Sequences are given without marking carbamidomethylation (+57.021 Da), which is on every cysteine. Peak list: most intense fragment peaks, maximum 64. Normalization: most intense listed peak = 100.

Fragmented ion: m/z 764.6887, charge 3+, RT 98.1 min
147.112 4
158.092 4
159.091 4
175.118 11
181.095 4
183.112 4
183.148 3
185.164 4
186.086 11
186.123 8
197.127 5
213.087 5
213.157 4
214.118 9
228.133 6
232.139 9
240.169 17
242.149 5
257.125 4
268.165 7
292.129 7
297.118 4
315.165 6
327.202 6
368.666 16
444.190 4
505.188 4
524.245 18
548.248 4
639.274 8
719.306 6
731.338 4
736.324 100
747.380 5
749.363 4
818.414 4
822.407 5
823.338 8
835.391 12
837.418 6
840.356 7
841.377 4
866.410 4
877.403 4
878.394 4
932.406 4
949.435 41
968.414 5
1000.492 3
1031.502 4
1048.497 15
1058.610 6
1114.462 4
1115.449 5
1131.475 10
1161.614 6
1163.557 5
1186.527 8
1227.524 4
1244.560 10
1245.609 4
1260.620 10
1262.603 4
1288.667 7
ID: ANAGFSYEYQLVNVPDYEGR - 99%
PTMs: none
Precursor error: -2.3 ppm
Bonds covered: 14 of 19
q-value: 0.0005
Neutral mass: 2291.044 Da
Order taken from the database: A1-N2, G4-S6, Y7-E8, Y9-Q10
Peak identities: 736.324 -> y6, 949.435 -> y8, 524.245 -> y4, 368.666 -> y6++, 1048.497 -> y9, 835.391 -> y7, 186.086 -> b2, 175.118 -> y1, 1131.475 -> b10, 1244.560 -> b11, 214.118 -> int VN, 232.139 -> y2, 639.274 -> y5, 823.338 -> b8-NH3, 186.123 -> int VN-CO, 840.356 -> b8, 292.129 -> int YQ, 327.202 -> int LVN, 719.306 -> y6-NH3, 197.127 -> int VP, 213.087 -> int PD, 242.149 -> int QL, 257.125 -> b3, 1114.462 -> b10-NH3, 181.095 -> y3++, 932.406 -> y8-NH3, 505.188 -> int PDYE, 444.190 -> b5-NH3, 1227.524 -> b11-NH3, 213.157 -> int LV, 297.118 -> b4-NH3, 185.164 -> int LV-CO, 158.092 -> a2, 548.248 -> b6

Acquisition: The sample was obtained from Arabidopsis thaliana. Protease for the digest: trypsin.